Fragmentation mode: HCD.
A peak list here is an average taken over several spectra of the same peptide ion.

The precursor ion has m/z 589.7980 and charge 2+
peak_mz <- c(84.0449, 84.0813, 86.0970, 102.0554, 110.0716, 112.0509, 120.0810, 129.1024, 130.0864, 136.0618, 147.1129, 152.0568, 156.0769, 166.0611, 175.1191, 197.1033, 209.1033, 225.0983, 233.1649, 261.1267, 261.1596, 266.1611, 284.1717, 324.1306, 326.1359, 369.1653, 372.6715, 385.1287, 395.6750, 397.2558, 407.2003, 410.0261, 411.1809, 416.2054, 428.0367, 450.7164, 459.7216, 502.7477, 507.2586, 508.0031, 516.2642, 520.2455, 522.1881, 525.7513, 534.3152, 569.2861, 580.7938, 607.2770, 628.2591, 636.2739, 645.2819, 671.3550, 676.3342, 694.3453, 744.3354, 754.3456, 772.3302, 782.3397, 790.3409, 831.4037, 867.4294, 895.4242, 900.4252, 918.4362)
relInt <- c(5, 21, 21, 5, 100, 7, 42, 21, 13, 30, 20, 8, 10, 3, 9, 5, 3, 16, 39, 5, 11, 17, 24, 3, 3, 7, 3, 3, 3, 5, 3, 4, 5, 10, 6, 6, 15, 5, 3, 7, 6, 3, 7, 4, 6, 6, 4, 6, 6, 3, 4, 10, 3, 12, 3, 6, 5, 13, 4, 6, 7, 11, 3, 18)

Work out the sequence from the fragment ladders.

Precursor m/z 589.7980, charge 2+, neutral mass 1177.581 Da.

Stepping through the y ions from the C-terminus, beginning from water plus a proton (19.018):
y1 147.1129: +128.0951 = K
y2 284.1717: +137.0588 = H
y3 397.2558: +113.0841 = L/I
y4 534.3152: +137.0594 = H
y ion 694.3453: +160.0301 = perhaps C + G (order unknown)
y ion 831.4037: +137.0584 = H
y ion 918.4362: +87.0325 = S
The whole peptide (MH+) lies 260.15 above the last y ion, matching perhaps F + L/I (order unknown)

b series, read from the N-terminus, beginning at a proton (1.007):
b2 261.1596: +260.1523 = perhaps F + L/I (order unknown)
b ion 645.2819: +384.1223 = a gap of unknown composition
b ion 782.3397: +137.0578 = H
b ion 895.4242: +113.0845 = L/I
MH+ minus water minus the last b ion: 265.15 = perhaps H + K (order unknown)

Putting the steps together: <260.1523>SH<160.0301>HLHK. This is not a full sequence. L = Leu or Ile.

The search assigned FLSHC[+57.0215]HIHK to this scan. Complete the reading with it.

260.1523: FL, 260.152 by calculation
160.0301: C[+57.0215], 160.031 by calculation
Total: 1177.581 Da calculated, 1177.581 Da from the precursor.

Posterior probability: 99%
What each peak is: 84.0813 Imm-K-NH3 | 86.0970 Imm-L/I | 110.0716 Imm-H | 120.0810 Imm-F | 129.1024 y1-H2O | 130.0864 y1-NH3 | 147.1129 y1 | 197.1033 int. SH-CO | 225.0983 int. SH | 233.1649 a2 | 261.1596 b2 | 266.1611 y2-H2O | 284.1717 y2 | 385.1287 int. SHC[+57.0215] | 397.2558 y3 | 411.1809 int. C[+57.0215]HI | 416.2054 y6++ | 450.7164 y7-H2O++ | 459.7216 y7++ | 507.2586 y8-H2O++ | 516.2642 y8++ | 522.1881 int. SHC[+57.0215]H | 534.3152 y4 | 580.7938 p-H2O++ | 645.2819 b5 | 694.3453 y5 | 754.3456 a6 | 782.3397 b6 | 831.4037 y6 | 867.4294 a7 | 895.4242 b7 | 900.4252 y7-H2O | 918.4362 y7